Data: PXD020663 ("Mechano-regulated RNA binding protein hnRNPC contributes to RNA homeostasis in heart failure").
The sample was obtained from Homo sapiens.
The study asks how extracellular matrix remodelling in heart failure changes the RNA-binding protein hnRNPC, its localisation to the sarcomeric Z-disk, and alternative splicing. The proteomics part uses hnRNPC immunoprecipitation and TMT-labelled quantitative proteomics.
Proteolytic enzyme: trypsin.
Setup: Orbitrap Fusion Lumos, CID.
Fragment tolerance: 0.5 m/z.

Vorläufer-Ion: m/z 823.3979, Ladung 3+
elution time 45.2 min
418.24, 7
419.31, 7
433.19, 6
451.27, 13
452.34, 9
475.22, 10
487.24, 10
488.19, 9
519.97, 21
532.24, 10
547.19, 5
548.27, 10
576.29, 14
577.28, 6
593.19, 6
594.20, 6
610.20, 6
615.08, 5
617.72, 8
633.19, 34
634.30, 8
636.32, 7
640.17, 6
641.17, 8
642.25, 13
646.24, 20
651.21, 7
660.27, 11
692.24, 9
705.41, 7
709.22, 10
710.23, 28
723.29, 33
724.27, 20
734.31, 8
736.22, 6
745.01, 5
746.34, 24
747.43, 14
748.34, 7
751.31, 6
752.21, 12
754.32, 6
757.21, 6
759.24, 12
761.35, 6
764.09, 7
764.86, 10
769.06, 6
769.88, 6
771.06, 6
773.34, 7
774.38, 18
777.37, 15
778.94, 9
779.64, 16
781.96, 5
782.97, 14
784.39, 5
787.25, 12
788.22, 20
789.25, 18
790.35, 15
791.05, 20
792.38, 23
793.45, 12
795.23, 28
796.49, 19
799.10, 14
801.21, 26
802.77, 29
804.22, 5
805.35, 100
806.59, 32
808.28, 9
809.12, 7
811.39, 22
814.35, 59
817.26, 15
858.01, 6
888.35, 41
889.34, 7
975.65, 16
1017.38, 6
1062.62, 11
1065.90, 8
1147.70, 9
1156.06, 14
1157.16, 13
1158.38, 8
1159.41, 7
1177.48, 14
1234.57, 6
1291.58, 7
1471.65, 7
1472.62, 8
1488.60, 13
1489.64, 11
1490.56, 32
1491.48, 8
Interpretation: [TMTpro]-QVQEVSSDGGC[Carbamidomethyl]EAALGTHYR
Reliability: 99%
Modifications: a TMTpro tag on the N-terminus and carbamidomethylation on C11
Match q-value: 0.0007
Protein match: FERM domain-containing protein 8 (FRMD8, Q9BZ67)
Position in protein: 236-255
Protein's organism: Homo sapiens
Precursor neutral mass: 2467.172 Da
Peak annotations: 433.19 b1; 475.22 y3; 532.24 b2; 576.29 y4; 577.28 y4 isotope; 633.19 y5; 634.30 y5 isotope; 642.25 b3-H2O; 646.24 y12²⁺ or b10²⁺; 660.27 b3; 746.34 y6; 791.05 b12²⁺ or y15²⁺; 817.26 y7; 888.35 y8 or b5; 1017.38 y9; 1062.62 b7; 1065.90 b18²⁺; 1147.70 b19²⁺; 1177.48 y10 or b8